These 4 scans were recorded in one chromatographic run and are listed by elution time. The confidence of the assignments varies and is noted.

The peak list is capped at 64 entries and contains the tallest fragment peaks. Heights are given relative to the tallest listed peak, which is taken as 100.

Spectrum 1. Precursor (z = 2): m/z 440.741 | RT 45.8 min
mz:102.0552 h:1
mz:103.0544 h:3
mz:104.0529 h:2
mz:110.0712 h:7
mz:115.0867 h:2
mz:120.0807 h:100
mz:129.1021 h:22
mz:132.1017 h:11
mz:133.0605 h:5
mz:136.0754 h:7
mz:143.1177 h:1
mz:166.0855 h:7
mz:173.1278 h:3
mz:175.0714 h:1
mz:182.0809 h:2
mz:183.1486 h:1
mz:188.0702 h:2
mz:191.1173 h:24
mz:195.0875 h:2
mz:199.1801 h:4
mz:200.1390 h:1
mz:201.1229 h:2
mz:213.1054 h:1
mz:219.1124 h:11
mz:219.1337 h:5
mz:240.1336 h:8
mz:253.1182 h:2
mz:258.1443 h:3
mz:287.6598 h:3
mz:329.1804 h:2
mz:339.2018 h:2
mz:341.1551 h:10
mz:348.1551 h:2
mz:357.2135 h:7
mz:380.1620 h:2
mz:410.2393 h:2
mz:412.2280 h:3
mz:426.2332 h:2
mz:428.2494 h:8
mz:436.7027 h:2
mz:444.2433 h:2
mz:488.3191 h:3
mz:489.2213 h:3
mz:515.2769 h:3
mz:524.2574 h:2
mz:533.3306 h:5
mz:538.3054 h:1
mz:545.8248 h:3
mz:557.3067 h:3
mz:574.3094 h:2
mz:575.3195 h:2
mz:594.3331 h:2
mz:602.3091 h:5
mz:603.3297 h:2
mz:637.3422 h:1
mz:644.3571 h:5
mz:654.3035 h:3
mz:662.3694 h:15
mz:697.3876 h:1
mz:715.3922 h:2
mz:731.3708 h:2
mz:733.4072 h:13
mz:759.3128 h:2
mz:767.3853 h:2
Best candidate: FAEKVSSL
Probability correct: 98%
Molecular formula: C40H65N9O13
Fragment matches:
mz:102.0552 h:1 ion:immonium E
mz:103.0544 h:3 ion:?
mz:104.0529 h:2 ion:?
mz:110.0712 h:7 ion:?
mz:115.0867 h:2 ion:?
mz:120.0807 h:100 ion:immonium F
mz:129.1021 h:22 ion:?
mz:132.1017 h:11 ion:y1
mz:133.0605 h:5 ion:?
mz:136.0754 h:7 ion:?
mz:143.1177 h:1 ion:?
mz:166.0855 h:7 ion:?
mz:173.1278 h:3 ion:?
mz:175.0714 h:1 ion:SS internal
mz:182.0809 h:2 ion:?
mz:183.1486 h:1 ion:?
mz:188.0702 h:2 ion:?
mz:191.1173 h:24 ion:a2
mz:195.0875 h:2 ion:?
mz:199.1801 h:4 ion:?
mz:200.1390 h:1 ion:?
mz:201.1229 h:2 ion:y2-H2O
mz:213.1054 h:1 ion:?
mz:219.1124 h:11 ion:b2
mz:219.1337 h:5 ion:y2
mz:240.1336 h:8 ion:EK-H2O internal
mz:253.1182 h:2 ion:?
mz:258.1443 h:3 ion:EK internal
mz:287.6598 h:3 ion:?
mz:329.1804 h:2 ion:AEK internal
mz:339.2018 h:2 ion:EKV-H2O internal
mz:341.1551 h:10 ion:?
mz:348.1551 h:2 ion:b3
mz:357.2135 h:7 ion:EKV internal
mz:380.1620 h:2 ion:?
mz:410.2393 h:2 ion:?
mz:412.2280 h:3 ion:?
mz:426.2332 h:2 ion:?
mz:428.2494 h:8 ion:AEKV internal
mz:436.7027 h:2 ion:?
mz:444.2433 h:2 ion:EKVS internal
mz:488.3191 h:3 ion:?
mz:489.2213 h:3 ion:?
mz:515.2769 h:3 ion:?
mz:524.2574 h:2 ion:?
mz:533.3306 h:5 ion:y5
mz:538.3054 h:1 ion:?
mz:545.8248 h:3 ion:?
mz:557.3067 h:3 ion:b5-H2O
mz:574.3094 h:2 ion:?
mz:575.3195 h:2 ion:b5
mz:594.3331 h:2 ion:?
mz:602.3091 h:5 ion:?
mz:603.3297 h:2 ion:?
mz:637.3422 h:1 ion:?
mz:644.3571 h:5 ion:y6-H2O
mz:654.3035 h:3 ion:?
mz:662.3694 h:15 ion:y6
mz:697.3876 h:1 ion:?
mz:715.3922 h:2 ion:y7-H2O
mz:731.3708 h:2 ion:b7-H2O
mz:733.4072 h:13 ion:y7
mz:759.3128 h:2 ion:?
mz:767.3853 h:2 ion:?

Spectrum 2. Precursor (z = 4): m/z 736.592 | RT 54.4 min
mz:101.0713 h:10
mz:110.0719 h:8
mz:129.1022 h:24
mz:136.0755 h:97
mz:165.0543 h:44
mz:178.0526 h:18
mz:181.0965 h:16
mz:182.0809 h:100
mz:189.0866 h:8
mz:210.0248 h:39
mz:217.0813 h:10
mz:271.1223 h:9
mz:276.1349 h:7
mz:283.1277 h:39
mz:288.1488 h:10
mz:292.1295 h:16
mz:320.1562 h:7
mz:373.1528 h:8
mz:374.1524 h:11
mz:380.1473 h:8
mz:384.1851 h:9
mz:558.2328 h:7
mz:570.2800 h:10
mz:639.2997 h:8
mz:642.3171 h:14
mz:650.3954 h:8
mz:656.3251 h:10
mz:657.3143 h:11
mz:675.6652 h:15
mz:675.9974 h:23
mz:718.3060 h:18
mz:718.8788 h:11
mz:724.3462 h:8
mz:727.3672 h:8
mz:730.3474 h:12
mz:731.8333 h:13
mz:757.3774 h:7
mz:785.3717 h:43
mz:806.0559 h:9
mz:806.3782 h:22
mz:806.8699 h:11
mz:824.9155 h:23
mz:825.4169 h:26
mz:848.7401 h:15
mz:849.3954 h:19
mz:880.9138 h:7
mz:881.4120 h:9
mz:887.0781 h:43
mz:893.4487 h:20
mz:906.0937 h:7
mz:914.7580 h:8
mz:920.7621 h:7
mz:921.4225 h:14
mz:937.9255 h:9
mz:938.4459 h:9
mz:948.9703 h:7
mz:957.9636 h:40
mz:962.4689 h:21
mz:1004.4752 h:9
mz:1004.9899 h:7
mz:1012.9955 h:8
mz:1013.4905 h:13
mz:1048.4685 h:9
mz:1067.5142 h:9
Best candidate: none found

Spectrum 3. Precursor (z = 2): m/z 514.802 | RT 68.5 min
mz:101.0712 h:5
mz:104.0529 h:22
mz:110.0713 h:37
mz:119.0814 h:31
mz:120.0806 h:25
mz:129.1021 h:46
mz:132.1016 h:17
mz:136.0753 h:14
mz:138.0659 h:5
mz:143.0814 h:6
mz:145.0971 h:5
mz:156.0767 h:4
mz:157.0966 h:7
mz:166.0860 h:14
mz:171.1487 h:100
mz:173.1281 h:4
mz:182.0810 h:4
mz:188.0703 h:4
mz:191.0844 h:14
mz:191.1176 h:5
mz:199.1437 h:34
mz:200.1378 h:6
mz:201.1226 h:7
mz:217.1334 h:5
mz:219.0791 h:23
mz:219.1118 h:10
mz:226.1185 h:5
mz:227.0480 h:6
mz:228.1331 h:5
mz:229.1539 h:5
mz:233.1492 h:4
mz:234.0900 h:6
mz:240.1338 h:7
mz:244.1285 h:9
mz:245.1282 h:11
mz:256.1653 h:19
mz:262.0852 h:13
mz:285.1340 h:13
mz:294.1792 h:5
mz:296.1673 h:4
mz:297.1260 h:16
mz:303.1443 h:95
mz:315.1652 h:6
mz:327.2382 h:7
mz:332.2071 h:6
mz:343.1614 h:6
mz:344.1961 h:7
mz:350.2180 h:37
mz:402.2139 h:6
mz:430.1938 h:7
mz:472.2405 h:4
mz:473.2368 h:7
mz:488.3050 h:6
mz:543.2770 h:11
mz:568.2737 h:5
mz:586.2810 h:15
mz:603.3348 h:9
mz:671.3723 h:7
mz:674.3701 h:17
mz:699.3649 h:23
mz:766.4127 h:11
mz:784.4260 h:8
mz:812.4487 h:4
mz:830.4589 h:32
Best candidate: VVGVADKDLL
Probability correct: 99%
Molecular formula: C46H81N11O15
Organism: Homo sapiens
Fragment matches:
mz:101.0712 h:5 ion:?
mz:104.0529 h:22 ion:?
mz:110.0713 h:37 ion:?
mz:119.0814 h:31 ion:?
mz:120.0806 h:25 ion:?
mz:129.1021 h:46 ion:?
mz:132.1016 h:17 ion:y1
mz:136.0753 h:14 ion:?
mz:138.0659 h:5 ion:?
mz:143.0814 h:6 ion:?
mz:145.0971 h:5 ion:?
mz:156.0767 h:4 ion:?
mz:157.0966 h:7 ion:?
mz:166.0860 h:14 ion:?
mz:171.1487 h:100 ion:a2
mz:173.1281 h:4 ion:?
mz:182.0810 h:4 ion:?
mz:188.0703 h:4 ion:?
mz:191.0844 h:14 ion:?
mz:191.1176 h:5 ion:?
mz:199.1437 h:34 ion:b2
mz:200.1378 h:6 ion:?
mz:201.1226 h:7 ion:?
mz:217.1334 h:5 ion:?
mz:219.0791 h:23 ion:?
mz:219.1118 h:10 ion:?
mz:226.1185 h:5 ion:?
mz:227.0480 h:6 ion:?
mz:228.1331 h:5 ion:GVA internal
mz:229.1539 h:5 ion:?
mz:233.1492 h:4 ion:?
mz:234.0900 h:6 ion:?
mz:240.1338 h:7 ion:?
mz:244.1285 h:9 ion:?
mz:245.1282 h:11 ion:?
mz:256.1653 h:19 ion:b3
mz:262.0852 h:13 ion:?
mz:285.1340 h:13 ion:?
mz:294.1792 h:5 ion:?
mz:296.1673 h:4 ion:?
mz:297.1260 h:16 ion:?
mz:303.1443 h:95 ion:?
mz:315.1652 h:6 ion:ADK internal
mz:327.2382 h:7 ion:?
mz:332.2071 h:6 ion:?
mz:343.1614 h:6 ion:GVAD internal
mz:344.1961 h:7 ion:?
mz:350.2180 h:37 ion:?
mz:402.2139 h:6 ion:?
mz:430.1938 h:7 ion:ADKD internal
mz:472.2405 h:4 ion:DKDL internal
mz:473.2368 h:7 ion:?
mz:488.3050 h:6 ion:y4
mz:543.2770 h:11 ion:?
mz:568.2737 h:5 ion:?
mz:586.2810 h:15 ion:?
mz:603.3348 h:9 ion:y5
mz:671.3723 h:7 ion:?
mz:674.3701 h:17 ion:y6
mz:699.3649 h:23 ion:?
mz:766.4127 h:11 ion:b8-H2O
mz:784.4260 h:8 ion:b8
mz:812.4487 h:4 ion:y8-H2O
mz:830.4589 h:32 ion:y8

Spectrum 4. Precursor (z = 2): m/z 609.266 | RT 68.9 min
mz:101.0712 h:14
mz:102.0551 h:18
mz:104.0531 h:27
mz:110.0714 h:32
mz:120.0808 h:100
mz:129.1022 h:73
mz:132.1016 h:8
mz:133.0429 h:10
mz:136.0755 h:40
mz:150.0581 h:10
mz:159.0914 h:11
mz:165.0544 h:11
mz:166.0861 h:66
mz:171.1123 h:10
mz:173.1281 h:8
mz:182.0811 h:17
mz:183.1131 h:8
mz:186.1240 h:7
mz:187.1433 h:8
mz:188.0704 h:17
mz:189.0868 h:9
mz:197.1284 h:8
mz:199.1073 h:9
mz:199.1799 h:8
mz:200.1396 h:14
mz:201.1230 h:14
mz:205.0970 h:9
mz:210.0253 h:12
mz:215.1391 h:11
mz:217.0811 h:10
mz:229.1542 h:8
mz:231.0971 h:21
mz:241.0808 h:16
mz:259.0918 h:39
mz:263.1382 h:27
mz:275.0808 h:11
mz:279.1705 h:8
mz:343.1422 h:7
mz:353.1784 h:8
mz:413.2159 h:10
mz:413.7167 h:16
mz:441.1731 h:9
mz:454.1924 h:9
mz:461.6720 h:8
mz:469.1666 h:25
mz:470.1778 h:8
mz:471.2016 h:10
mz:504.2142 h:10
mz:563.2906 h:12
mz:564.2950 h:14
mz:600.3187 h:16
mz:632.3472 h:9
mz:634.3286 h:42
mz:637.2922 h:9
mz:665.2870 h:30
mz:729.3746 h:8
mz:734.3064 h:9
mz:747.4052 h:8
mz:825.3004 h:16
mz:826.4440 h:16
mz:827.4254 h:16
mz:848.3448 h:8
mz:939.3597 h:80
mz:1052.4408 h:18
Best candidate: SEDHPVC(cam)NLF
Probability correct: 90%
Molecular formula: C52H76N14O18S
Organism: Homo sapiens
Fragment matches:
mz:101.0712 h:14 ion:?
mz:102.0551 h:18 ion:immonium E
mz:104.0531 h:27 ion:?
mz:110.0714 h:32 ion:immonium H
mz:120.0808 h:100 ion:immonium F
mz:129.1022 h:73 ion:?
mz:132.1016 h:8 ion:?
mz:133.0429 h:10 ion:immonium C(cam)
mz:136.0755 h:40 ion:?
mz:150.0581 h:10 ion:?
mz:159.0914 h:11 ion:?
mz:165.0544 h:11 ion:?
mz:166.0861 h:66 ion:y1
mz:171.1123 h:10 ion:?
mz:173.1281 h:8 ion:?
mz:182.0811 h:17 ion:?
mz:183.1131 h:8 ion:?
mz:186.1240 h:7 ion:?
mz:187.1433 h:8 ion:?
mz:188.0704 h:17 ion:?
mz:189.0868 h:9 ion:a2
mz:197.1284 h:8 ion:?
mz:199.1073 h:9 ion:?
mz:199.1799 h:8 ion:?
mz:200.1396 h:14 ion:?
mz:201.1230 h:14 ion:?
mz:205.0970 h:9 ion:?
mz:210.0253 h:12 ion:?
mz:215.1391 h:11 ion:?
mz:217.0811 h:10 ion:b2
mz:229.1542 h:8 ion:?
mz:231.0971 h:21 ion:?
mz:241.0808 h:16 ion:?
mz:259.0918 h:39 ion:?
mz:263.1382 h:27 ion:?
mz:275.0808 h:11 ion:?
mz:279.1705 h:8 ion:y2
mz:343.1422 h:7 ion:?
mz:353.1784 h:8 ion:?
mz:413.2159 h:10 ion:?
mz:413.7167 h:16 ion:?
mz:441.1731 h:9 ion:a4
mz:454.1924 h:9 ion:?
mz:461.6720 h:8 ion:b8-NH3++
mz:469.1666 h:25 ion:b4
mz:470.1778 h:8 ion:?
mz:471.2016 h:10 ion:PVC(cam)N internal
mz:504.2142 h:10 ion:?
mz:563.2906 h:12 ion:?
mz:564.2950 h:14 ion:?
mz:600.3187 h:16 ion:?
mz:632.3472 h:9 ion:?
mz:634.3286 h:42 ion:?
mz:637.2922 h:9 ion:a6
mz:665.2870 h:30 ion:b6
mz:729.3746 h:8 ion:?
mz:734.3064 h:9 ion:?
mz:747.4052 h:8 ion:?
mz:825.3004 h:16 ion:?
mz:826.4440 h:16 ion:?
mz:827.4254 h:16 ion:?
mz:848.3448 h:8 ion:?
mz:939.3597 h:80 ion:b8
mz:1052.4408 h:18 ion:b9

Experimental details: Sample species: Homo sapiens. Recorded for this sample: material: prefrontal cortex, sarkosyl-insoluble filament extract; clinical group: FTLD-TDP type C; extract: sarkosyl-insoluble, chymotrypsin digest; fraction: 2. Digestion was done with chymotrypsin. The instrument in this experiment was Q Exactive Plus; ions were fragmented by HCD.